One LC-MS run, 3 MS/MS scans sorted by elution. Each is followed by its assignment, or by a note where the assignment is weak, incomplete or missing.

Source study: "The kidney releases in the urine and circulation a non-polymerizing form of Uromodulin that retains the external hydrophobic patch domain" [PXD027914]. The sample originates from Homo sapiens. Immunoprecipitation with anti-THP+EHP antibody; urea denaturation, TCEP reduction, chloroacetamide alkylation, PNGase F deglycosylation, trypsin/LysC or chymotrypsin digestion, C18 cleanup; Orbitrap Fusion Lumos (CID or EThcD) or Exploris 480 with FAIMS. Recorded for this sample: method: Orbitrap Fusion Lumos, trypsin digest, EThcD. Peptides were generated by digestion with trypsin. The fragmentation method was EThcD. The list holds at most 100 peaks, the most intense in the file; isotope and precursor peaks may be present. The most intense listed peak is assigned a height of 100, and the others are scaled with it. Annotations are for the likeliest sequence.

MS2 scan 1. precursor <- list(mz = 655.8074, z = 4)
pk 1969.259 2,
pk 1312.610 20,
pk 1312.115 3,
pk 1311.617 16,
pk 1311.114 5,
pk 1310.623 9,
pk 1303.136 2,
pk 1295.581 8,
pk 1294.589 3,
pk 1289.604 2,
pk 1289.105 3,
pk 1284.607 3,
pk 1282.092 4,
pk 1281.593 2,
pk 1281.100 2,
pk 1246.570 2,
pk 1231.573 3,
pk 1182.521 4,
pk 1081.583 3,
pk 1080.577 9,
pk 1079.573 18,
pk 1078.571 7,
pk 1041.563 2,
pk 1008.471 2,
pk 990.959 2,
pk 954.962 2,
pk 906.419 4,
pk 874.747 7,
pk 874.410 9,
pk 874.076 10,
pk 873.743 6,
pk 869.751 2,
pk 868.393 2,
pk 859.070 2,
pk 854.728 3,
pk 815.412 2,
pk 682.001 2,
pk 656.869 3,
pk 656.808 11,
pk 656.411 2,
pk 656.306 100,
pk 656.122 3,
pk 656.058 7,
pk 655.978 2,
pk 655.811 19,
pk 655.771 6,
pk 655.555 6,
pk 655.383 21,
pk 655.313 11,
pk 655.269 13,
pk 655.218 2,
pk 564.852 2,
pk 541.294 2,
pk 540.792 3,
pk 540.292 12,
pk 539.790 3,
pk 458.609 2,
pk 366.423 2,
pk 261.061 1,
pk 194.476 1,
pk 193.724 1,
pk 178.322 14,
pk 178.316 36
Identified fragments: nothing assigned
Candidate: not identified

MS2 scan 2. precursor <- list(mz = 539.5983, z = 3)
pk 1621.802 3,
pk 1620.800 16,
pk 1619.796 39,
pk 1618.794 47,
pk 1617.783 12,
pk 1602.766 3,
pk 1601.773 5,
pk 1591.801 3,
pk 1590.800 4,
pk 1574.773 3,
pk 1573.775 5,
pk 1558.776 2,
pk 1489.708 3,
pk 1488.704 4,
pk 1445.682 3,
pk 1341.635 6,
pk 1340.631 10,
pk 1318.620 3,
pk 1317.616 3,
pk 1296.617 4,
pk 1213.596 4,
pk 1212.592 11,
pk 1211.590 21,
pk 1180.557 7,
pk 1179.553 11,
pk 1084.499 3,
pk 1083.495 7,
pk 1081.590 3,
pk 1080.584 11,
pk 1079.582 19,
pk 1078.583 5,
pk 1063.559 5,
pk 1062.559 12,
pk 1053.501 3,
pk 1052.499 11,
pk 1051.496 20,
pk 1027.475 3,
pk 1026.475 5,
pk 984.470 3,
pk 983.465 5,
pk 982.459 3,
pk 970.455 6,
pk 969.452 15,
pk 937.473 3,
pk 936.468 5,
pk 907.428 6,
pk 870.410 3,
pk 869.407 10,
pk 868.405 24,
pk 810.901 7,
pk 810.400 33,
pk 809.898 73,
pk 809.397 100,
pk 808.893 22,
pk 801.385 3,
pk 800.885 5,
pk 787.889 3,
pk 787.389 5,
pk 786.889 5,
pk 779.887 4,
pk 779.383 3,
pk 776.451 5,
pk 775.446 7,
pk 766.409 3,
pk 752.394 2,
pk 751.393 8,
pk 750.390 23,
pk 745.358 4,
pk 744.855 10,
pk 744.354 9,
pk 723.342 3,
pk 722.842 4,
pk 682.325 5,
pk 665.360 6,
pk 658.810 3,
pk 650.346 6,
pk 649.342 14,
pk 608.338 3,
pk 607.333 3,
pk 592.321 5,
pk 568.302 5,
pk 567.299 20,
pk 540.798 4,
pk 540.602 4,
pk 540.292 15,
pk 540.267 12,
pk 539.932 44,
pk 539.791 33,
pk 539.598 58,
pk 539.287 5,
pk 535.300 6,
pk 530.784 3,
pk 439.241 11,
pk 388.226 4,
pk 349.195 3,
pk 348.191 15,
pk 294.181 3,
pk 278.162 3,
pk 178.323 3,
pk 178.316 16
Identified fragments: nothing assigned
Candidate: none found

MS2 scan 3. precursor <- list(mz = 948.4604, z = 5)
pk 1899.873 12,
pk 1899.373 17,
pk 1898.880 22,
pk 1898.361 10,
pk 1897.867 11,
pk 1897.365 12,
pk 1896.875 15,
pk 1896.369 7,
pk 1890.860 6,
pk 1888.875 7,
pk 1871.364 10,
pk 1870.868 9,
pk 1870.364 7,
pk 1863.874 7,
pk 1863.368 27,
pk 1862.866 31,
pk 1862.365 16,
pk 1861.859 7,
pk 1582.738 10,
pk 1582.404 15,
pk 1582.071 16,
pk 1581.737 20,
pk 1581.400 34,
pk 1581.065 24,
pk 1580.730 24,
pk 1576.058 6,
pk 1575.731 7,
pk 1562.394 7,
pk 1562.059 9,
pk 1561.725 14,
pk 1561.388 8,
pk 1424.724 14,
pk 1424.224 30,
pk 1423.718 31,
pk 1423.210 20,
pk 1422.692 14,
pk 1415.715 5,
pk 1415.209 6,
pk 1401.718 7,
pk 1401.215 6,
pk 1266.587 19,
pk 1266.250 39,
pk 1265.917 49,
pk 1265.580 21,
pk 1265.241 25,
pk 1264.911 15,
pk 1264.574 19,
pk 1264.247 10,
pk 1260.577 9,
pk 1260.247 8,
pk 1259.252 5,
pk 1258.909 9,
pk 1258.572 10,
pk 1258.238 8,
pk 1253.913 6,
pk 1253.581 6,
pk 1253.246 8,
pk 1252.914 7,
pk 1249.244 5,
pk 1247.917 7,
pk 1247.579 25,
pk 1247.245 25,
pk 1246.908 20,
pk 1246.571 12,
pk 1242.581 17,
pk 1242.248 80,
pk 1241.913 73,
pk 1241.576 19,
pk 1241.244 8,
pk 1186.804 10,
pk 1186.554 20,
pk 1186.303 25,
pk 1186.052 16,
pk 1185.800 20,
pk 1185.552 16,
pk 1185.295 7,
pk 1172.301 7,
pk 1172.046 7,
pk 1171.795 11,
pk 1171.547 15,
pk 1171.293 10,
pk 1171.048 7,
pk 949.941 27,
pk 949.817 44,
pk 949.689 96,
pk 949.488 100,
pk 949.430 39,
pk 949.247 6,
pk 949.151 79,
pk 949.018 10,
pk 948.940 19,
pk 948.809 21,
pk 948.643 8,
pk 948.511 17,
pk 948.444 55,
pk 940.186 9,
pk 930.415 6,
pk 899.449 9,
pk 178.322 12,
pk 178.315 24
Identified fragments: nothing assigned
Candidate: unidentified